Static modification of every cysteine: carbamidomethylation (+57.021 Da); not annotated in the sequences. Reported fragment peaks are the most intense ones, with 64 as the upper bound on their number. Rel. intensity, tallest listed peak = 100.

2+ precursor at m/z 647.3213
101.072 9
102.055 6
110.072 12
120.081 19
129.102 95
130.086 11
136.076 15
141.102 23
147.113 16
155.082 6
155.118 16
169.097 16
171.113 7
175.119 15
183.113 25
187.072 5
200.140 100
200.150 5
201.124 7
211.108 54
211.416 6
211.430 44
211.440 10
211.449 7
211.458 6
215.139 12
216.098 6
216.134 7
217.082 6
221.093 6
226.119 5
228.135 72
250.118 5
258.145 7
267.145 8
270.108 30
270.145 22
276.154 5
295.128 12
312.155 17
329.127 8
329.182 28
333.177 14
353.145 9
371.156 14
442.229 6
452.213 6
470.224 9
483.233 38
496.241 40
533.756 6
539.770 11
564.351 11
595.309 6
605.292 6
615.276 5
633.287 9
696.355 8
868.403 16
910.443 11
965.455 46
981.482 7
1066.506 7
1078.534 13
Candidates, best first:
* NLTPGDTVYGEK | 0.99
Mods: none
Formula: C56H88N14O21
Calculated mass: 1292.6248 Da
Error: +2.5 ppm
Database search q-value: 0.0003
Measured neutral mass: 1292.628 Da
Order not fixed by the main ion series: N1-L2, G5-D6
Assignments:
200.140 a2
129.102 y1-H2O
228.135 b2
211.108 b2-NH3
965.455 y9
496.241 y4
483.233 y9++
270.108 int(PGD)
329.182 b3
183.113 int(TV-H2O)
312.155 b3-NH3
868.403 y8
147.113 y1
136.076 imm Y
333.177 y3
371.156 int(TPGD)
215.139 int(LT)
130.086 y1-NH3
470.224 int(PGDTV)
633.287 int(PGDTVY)
696.355 y6
258.145 y2-H2O
1066.506 y10
201.124 int(TV)
533.756 y10++
102.055 imm E
217.082 int(DT)
155.082 int(PG)
595.309 y5
221.093 int(YG)
276.154 y2
187.072 int(GE)

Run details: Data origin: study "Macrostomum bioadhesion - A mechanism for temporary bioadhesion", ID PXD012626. The sample comes from Macrostomum lignano. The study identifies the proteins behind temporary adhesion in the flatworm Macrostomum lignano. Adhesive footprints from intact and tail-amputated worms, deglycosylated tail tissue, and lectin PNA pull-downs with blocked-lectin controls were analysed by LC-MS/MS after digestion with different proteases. Recorded for this sample: strain: DV1. Digestion: trypsin. Fragmentation: HCD; instrument: Q Exactive.